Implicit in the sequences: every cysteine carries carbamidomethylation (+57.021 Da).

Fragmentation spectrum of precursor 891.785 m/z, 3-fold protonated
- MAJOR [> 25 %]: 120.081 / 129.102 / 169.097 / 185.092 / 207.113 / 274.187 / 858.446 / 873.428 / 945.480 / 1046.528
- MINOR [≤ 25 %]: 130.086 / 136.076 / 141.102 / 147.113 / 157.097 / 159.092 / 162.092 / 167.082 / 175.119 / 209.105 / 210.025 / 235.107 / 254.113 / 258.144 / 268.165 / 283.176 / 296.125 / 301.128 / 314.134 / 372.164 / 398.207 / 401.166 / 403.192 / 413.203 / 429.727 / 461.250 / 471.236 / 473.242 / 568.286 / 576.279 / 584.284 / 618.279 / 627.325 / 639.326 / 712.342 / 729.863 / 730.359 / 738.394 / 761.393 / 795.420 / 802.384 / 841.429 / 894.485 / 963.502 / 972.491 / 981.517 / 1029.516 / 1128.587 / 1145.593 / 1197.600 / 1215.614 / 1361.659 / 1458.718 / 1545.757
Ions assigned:
147.11: y1
461.25: y3
576.28: y4
761.39: y6
858.45: y7
429.73: y7 2+
945.48: y8
473.24: y8 2+
1046.53: y9
1145.59: y10
1361.66: y12
1458.72: y13
729.86: y13 2+
1545.76: y14
235.11: b2
403.19: b4
802.38: b7
873.43: b8
972.49: b9
1029.52: b10
1128.59: b11
1215.61: b12
129.10: y1-H2O
130.09: y1-NH3
258.14: y2-NH3
841.43: y7-NH3
1197.60: b12-H2O
207.11: a2
141.10: int(PA-CO)
157.10: int(VG)
167.08: int(SP-H2O)
169.10: int(PA)
185.09: int(SP)
209.11: int(HA)
268.17: int(PAV)
283.18: int(PGK)
296.13: int(PSE-H2O)
301.13: int(YH)
314.13: int(PSE)
372.16: int(YHA)
401.17: int(SPSE)
413.20: int(PSEV)
471.24: int(AVYH)
568.29: int(PAVYH)
584.28: int(PGKDW)
639.33: int(PAVYHA)
712.34: int(PGKDWQ)
120.08: F immonium
136.08: Y immonium
159.09: W immonium
730.36: y13 2+ isotope
Peptide call: FSPAVYHAVGVSPSEVTSPGKDWQK
Certainty: 0.99
Runners-up: none found
Mods: none; Share of listed intensity explained: 81%; Cleavages seen: 17 of 24; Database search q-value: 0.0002; Order taken from the database: F1-S2, P3-A4, V5-H7, S14-E15, G20-K21, W23-Q24

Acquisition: The sample originates from Treponema denticola ATCC 35405. The sample: strain: ATCC 35405. The digest was prepared with trypsin. MS used: Q Exactive.